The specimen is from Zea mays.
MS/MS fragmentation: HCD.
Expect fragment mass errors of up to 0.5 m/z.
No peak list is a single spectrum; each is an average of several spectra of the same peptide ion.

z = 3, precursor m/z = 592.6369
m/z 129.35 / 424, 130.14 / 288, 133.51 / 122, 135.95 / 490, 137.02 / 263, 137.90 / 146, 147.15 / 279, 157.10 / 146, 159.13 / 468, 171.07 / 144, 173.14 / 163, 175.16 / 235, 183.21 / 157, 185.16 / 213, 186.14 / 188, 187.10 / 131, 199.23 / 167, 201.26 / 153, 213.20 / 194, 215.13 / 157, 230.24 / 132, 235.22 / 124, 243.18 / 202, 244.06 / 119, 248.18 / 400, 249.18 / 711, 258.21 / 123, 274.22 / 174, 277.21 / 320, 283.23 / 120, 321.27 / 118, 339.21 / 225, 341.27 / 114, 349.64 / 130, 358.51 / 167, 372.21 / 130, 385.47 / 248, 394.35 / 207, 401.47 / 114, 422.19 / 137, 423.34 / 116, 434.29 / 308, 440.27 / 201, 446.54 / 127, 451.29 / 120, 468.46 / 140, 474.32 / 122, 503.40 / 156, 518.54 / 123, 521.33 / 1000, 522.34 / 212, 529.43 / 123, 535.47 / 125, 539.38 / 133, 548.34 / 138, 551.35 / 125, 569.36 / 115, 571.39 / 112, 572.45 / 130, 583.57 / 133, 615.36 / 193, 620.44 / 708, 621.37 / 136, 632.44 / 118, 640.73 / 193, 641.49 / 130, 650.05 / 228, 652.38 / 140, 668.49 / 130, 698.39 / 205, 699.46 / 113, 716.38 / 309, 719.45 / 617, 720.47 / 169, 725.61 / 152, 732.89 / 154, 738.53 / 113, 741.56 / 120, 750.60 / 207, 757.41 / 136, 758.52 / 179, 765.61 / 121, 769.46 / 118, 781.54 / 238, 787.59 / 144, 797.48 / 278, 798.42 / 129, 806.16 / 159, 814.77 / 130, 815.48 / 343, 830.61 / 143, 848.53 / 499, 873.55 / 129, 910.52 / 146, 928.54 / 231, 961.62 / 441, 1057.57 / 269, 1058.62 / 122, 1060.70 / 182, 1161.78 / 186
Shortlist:
- FESNHTVLEVVSWTK (prob. 0.99)
Elemental formula: C81H122N20O25
Theoretical neutral mass: 1774.8890 Da
Residues whose order the peaks leave open: F1-E2, S3-N4
Fragment annotation:
147.15 y(1)
159.13 W immonium
230.24 y(2)-H2O
248.18 y(2)
249.18 a(2)
277.21 b(2)
434.29 y(3)
521.33 y(4)
522.34 y(4) iso1
529.43 b(9)²⁺
615.36 b(5)
620.44 y(5)
621.37 y(5) iso1
650.05 y(11)²⁺
698.39 b(6)-H2O
699.46 b(6)-H2O iso1
716.38 b(6)
719.45 y(6)
720.47 y(6) iso1
750.60 y(13)²⁺
797.48 b(7)-H2O
798.42 b(7)-H2O iso1
815.48 b(7) or b(14)²⁺
848.53 y(7)
910.52 b(8)-H2O
928.54 b(8)
961.62 y(8)
1057.57 b(9)
1058.62 b(9) iso1
1060.70 y(9)
1161.78 y(10)